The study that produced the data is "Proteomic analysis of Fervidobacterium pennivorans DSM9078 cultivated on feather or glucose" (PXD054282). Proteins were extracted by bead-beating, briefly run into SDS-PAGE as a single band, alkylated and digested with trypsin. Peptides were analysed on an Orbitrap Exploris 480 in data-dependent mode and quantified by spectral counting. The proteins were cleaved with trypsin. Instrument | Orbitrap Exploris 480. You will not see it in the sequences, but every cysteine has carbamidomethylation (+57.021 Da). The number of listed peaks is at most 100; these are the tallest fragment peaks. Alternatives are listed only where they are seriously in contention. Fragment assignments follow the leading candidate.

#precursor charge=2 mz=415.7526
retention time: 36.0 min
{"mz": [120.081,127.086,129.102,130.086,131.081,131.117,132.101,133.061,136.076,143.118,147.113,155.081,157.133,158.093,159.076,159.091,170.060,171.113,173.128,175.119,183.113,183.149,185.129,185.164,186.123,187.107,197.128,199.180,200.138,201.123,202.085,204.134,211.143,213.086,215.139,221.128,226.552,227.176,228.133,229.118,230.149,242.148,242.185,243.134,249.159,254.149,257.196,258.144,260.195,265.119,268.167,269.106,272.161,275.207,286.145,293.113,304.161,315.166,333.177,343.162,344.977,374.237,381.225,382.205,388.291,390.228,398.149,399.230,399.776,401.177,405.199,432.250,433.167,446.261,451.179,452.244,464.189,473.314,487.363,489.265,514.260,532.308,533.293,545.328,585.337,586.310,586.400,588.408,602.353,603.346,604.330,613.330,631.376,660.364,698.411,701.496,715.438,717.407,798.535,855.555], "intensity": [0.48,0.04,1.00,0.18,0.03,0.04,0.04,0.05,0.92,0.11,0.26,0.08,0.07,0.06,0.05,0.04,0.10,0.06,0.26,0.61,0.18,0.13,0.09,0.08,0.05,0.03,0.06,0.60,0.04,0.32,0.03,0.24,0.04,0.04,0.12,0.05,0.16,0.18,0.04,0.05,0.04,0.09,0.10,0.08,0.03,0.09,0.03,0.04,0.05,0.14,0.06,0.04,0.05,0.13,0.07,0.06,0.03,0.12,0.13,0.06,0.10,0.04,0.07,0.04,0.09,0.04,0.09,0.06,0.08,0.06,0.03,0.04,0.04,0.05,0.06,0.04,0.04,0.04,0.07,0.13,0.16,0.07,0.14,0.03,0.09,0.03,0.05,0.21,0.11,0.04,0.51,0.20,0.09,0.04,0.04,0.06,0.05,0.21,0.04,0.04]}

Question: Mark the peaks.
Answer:
* 147.113 = y1
* 204.134 = y2
* 333.177 = y3
* 446.261 = y4
* 533.293 = y5
* 604.330 = y6
* 227.176 = b2
* 129.102 = y1-18
* 130.086 = y1-17
* 186.123 = y2-18
* 187.107 = y2-17
* 315.166 = y3-18
* 258.144 = y5-18^2
* 199.180 = a2
* 254.149 = LAS-18 internal
* 272.161 = LAS internal

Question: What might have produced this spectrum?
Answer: LLASIEGK
Match confidence: high, 99%
Not ruled out: none close